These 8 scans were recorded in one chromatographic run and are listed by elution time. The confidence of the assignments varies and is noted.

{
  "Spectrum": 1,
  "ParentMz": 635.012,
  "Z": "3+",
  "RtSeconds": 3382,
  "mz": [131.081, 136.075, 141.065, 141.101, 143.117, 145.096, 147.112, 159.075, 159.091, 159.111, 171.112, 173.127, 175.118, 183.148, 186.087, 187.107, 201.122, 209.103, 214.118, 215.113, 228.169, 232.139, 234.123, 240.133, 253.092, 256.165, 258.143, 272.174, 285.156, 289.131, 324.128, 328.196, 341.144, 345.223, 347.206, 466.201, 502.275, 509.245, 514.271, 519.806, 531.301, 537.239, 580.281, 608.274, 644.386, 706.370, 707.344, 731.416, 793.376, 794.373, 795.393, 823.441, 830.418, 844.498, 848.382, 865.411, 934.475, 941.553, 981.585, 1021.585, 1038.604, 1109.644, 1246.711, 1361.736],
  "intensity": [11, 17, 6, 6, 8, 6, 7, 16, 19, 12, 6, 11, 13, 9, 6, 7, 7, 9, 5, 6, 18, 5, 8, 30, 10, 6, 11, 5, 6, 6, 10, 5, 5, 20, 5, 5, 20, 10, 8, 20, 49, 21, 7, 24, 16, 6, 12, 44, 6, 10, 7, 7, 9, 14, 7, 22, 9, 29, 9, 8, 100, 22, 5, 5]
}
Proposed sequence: unidentified
Observed mass: 1902.014 Da

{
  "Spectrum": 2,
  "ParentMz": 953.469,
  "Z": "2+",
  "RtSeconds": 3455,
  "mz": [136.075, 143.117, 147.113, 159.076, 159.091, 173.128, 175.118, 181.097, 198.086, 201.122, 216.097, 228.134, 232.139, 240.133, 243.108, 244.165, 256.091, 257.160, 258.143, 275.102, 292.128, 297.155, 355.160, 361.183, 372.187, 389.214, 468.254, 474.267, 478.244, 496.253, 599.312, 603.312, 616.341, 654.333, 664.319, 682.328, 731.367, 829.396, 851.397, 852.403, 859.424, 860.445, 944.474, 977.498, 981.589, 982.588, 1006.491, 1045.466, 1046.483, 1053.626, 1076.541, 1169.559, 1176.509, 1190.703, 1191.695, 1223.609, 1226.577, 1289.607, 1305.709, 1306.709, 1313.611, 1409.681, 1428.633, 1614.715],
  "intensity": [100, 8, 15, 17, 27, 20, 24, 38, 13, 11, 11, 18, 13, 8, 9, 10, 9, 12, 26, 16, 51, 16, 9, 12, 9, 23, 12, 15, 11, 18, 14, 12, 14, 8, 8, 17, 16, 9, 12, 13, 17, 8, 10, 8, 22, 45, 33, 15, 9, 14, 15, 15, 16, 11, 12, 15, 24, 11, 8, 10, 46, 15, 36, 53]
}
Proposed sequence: TVGTHWFSEMINLNQK picked at isotope +1
ID confidence: very high, 99%
Calculated mass: 1903.9251 Da
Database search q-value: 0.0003
Observed mass: 1904.923 Da (M+1 peak)
Fragment matches:
y1: 147.113
y3: 389.214
y5: 616.341
y9: 1076.541
y10: 1223.609
y11: 1409.681
b2: 201.122
b3: 258.143
b5: 496.253
b6: 682.328
b7: 829.396
b9: 1045.466
b10: 1176.509
b11: 1289.607
y2-H2O: 257.160
y3-NH3: 372.187
y5-NH3: 599.312
y10-H2O++: 603.312
b3-H2O: 240.133
b5-H2O: 478.244
b6-H2O: 664.319
a2: 173.128
a5: 468.254
a6: 654.333
Imm-W: 159.091

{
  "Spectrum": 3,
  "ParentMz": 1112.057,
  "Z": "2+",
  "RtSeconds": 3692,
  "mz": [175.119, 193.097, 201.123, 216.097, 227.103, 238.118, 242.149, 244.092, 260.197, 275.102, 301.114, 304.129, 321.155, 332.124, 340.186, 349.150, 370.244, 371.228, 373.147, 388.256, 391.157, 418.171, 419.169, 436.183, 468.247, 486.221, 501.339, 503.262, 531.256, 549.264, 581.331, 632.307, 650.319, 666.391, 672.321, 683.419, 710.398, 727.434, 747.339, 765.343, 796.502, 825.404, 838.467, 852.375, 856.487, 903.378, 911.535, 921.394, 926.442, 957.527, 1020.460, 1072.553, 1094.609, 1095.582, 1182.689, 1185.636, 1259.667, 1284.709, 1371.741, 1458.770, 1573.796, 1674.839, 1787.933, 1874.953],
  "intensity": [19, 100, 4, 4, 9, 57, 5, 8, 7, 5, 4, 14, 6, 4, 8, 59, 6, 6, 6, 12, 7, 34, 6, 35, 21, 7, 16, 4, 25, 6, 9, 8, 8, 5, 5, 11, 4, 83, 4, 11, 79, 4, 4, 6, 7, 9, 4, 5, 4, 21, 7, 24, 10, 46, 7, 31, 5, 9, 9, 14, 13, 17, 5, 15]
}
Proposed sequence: [Carbamidomethyl]-YQSLTDSSVLDTEPELQIK
ID confidence: low, 60%
Observed mass: 2222.099 Da
Fragment matches:
y2: 260.197
y3: 388.256
y4: 501.339
y6: 727.434
y7: 856.487
y8: 957.527
y9: 1072.553
y10: 1185.636
y11: 1284.709
y12: 1371.741
y13: 1458.770
y14: 1573.796
y15: 1674.839
y16: 1787.933
y17: 1874.953
b2: 349.150
b3: 436.183
b4: 549.264
b5: 650.319
b6: 765.343
b7: 852.375
y3-H2O: 370.244
y3-NH3: 371.228
y7-H2O: 838.467
b2-NH3: 332.124
b3-H2O: 418.171
b4-H2O: 531.256
b5-H2O: 632.307
b6-H2O: 747.339
b8-H2O: 921.394
b9-H2O: 1020.460
a1: 193.097
a2: 321.155
int(SL): 201.123
int(QS): 216.097
int(EP): 227.103
int(LQ): 242.149
int(PEL): 340.186
int(PELQ): 468.247
int(PELQI): 581.331

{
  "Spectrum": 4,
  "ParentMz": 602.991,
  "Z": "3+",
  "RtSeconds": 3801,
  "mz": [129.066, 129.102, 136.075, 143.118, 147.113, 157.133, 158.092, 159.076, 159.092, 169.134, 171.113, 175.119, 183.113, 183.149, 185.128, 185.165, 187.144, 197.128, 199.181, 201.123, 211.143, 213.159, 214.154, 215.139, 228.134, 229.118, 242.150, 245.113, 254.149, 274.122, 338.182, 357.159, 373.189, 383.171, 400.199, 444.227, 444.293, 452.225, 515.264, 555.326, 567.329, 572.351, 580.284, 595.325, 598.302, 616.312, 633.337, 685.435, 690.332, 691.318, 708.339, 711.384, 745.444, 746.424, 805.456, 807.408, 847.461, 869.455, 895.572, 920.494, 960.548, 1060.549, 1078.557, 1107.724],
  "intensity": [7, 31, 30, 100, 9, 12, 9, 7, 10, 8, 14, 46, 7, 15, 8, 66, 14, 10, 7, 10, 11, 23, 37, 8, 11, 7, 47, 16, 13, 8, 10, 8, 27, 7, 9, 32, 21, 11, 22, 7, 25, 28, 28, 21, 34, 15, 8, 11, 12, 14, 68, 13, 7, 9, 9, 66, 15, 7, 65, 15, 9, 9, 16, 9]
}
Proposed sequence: [Carbamidomethyl]-IAMAATLGTLVQQNYR
ID confidence: high, 85%
Calculated mass: 1805.9458 Da
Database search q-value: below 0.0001
Observed mass: 1805.951 Da
Fragment matches:
y1: 175.119
y2: 338.182
y3: 452.225
y4: 580.284
y5: 708.339
y6: 807.408
y7: 920.494
y9: 1078.557
b1: 171.113
b2: 242.150
b3: 373.189
b4: 444.227
b5: 515.264
b6: 616.312
y1-NH3: 158.092
y5-NH3: 691.318
y9-H2O: 1060.549
b6-H2O: 598.302
b7-H2O: 711.384
b9-H2O: 869.455
a1: 143.118
a2: 214.154
int(GT): 159.076
int(LV-CO): 185.165
int(TL-CO): 187.144
int(TL-H2O): 197.128
int(LV): 213.159
int(TL): 215.139
int(VQ): 228.134
int(AMA): 274.122
Imm-Y: 136.075

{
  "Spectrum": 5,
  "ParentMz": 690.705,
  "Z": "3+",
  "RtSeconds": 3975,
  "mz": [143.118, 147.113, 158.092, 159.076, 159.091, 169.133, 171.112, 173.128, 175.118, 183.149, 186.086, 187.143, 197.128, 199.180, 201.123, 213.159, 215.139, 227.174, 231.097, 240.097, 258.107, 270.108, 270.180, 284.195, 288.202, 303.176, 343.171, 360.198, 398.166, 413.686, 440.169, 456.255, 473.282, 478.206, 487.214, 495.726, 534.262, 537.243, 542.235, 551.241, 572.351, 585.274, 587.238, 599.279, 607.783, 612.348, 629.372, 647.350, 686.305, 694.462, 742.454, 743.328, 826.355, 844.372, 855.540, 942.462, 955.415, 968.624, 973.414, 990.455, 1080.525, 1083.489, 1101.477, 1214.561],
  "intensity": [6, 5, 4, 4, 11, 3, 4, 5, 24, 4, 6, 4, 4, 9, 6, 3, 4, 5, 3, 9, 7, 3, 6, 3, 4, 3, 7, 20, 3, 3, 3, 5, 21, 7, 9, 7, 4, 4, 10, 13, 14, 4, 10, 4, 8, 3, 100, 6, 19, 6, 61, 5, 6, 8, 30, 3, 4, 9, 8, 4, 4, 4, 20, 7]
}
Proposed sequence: MGHNFVGTEQLLLGVIGQR picked at isotope +1
ID confidence: very high, 99%
Calculated mass: 2068.0888 Da
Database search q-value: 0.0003
Observed mass: 2069.093 Da (M+1 peak)
Fragment matches:
y1: 175.118
y2: 303.176
y3: 360.198
y4: 473.282
y5: 572.351
y6: 629.372
y7: 742.454
y8: 855.540
y9: 968.624
b4: 440.169
b5: 587.238
b6: 686.305
b7: 743.328
b8: 844.372
b9: 973.414
b9++: 487.214
b10: 1101.477
b10++: 551.241
b11: 1214.561
b11++: 607.783
y1-NH3: 158.092
y3-NH3: 343.171
y4-NH3: 456.255
y6-NH3: 612.348
b8-H2O++: 413.686
b9-H2O: 955.415
b9-H2O++: 478.206
b10-H2O++: 542.235
int(LG-CO): 143.118
int(GT): 159.076
int(LG): 171.112
int(GQ): 186.086
int(LL-CO): 199.180
int(VI): 213.159
int(LL): 227.174
int(TE): 231.097
int(EQ-H2O): 240.097
int(EQ): 258.107
int(LGV): 270.180
int(LLG): 284.195

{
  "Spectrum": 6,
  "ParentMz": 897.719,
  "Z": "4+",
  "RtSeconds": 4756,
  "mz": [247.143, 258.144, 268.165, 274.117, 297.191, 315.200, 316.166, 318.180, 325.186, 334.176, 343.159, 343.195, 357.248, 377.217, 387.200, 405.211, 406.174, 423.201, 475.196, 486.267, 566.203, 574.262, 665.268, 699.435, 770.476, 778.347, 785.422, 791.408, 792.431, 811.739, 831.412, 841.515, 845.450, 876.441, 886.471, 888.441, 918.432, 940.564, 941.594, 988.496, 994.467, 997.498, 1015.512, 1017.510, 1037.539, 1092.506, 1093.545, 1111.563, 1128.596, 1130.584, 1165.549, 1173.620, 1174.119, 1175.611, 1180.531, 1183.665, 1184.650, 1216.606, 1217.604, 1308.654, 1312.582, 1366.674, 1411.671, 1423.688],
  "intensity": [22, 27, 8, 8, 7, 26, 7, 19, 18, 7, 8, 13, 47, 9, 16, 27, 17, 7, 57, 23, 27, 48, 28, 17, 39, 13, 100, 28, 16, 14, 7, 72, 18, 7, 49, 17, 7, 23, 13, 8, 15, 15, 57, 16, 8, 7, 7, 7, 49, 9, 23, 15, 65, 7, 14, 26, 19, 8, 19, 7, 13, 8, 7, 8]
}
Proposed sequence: ASVFVAYTPVRDDFTSLGSFGSVDQVAAQTILPK picked at isotope +1
ID confidence: low, 60%
Observed mass: 3586.847 Da (M+1 peak)
Fragment matches:
y3: 357.248
y6: 699.435
y7: 770.476
y8: 841.515
y11: 1183.665
b3: 258.144
b4: 405.211
b4-H2O: 387.200
b5-H2O: 486.267
b11-H2O: 1173.620
a4: 377.217
int(SVF-H2O): 316.166
int(FVA): 318.180
int(QTI-H2O): 325.186
int(SVF): 334.176
int(VDQ): 343.159
int(QTI): 343.195

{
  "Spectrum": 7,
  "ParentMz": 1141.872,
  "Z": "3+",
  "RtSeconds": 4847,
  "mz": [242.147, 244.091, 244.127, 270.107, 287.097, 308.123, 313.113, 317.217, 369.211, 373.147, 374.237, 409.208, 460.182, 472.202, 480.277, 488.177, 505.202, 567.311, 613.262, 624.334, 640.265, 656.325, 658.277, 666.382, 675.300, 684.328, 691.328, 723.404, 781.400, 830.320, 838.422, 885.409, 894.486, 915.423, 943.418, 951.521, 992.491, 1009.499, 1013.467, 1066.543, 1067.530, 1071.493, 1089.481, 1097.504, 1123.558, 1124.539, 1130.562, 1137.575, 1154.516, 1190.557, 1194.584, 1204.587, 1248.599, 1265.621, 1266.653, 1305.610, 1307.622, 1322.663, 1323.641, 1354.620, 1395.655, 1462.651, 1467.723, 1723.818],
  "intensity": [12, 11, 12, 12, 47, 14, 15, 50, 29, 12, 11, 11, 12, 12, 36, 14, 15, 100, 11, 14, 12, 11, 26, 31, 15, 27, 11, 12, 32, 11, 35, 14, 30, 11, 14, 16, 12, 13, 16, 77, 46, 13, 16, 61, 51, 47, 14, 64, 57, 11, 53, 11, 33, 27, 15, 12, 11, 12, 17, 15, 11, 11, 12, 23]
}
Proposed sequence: not identified
Observed mass: 3422.594 Da

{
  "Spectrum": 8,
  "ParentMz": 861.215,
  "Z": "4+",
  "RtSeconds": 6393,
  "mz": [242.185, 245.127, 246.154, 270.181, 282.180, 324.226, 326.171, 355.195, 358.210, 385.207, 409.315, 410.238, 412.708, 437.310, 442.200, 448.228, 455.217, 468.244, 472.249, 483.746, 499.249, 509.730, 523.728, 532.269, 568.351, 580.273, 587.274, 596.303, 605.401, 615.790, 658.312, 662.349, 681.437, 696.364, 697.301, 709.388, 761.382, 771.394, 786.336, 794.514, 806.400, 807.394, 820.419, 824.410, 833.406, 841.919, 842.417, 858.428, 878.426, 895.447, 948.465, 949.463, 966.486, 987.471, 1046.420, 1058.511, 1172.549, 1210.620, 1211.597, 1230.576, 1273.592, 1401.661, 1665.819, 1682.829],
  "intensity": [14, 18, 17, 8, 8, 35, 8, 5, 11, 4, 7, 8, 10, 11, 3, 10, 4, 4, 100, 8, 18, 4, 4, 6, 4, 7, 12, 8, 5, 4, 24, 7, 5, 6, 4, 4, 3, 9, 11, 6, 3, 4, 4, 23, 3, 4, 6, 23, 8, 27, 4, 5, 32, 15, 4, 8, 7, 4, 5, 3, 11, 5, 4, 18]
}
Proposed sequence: [Carbamidomethyl]-LVDNPLDAAPFLPLLLPALQTNAESIADPEAR
ID confidence: moderate, 70%
Observed mass: 3440.831 Da
Fragment matches:
y2: 246.154
y4: 472.249
y5: 587.274
y6: 658.312
y7: 771.394
y8: 858.428
y9: 987.471
y10: 1058.511
y11: 1172.549
y12: 1273.592
y13: 1401.661
y16: 1682.829
y16++: 841.919
b2: 270.181
b3: 385.207
b4: 499.249
b5: 596.303
b6: 709.388
b7: 824.410
b8: 895.447
b9: 966.486
y4-NH3: 455.217
y16-NH3: 1665.819
y16-NH3++: 833.406
b7-H2O: 806.400
b7-NH3: 807.394
b8-NH3: 878.426
b9-H2O: 948.465
b9-NH3: 949.463
a2: 242.185
int(PF): 245.127
int(LPA): 282.180
int(LPL): 324.226
int(PLD): 326.171
int(PFL): 358.210
int(PALQ): 410.238
int(LPLL): 437.310
int(PLDAA): 468.244
int(PFLPL): 568.351
int(PLLLPA): 605.401
y16++ 13C: 842.417

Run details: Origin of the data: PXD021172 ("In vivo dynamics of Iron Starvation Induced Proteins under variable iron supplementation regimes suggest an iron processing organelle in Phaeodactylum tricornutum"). Sample: Phaeodactylum tricornutum. Sample details: material: cells. The protease here was trypsin. MS used: Q Exactive Plus.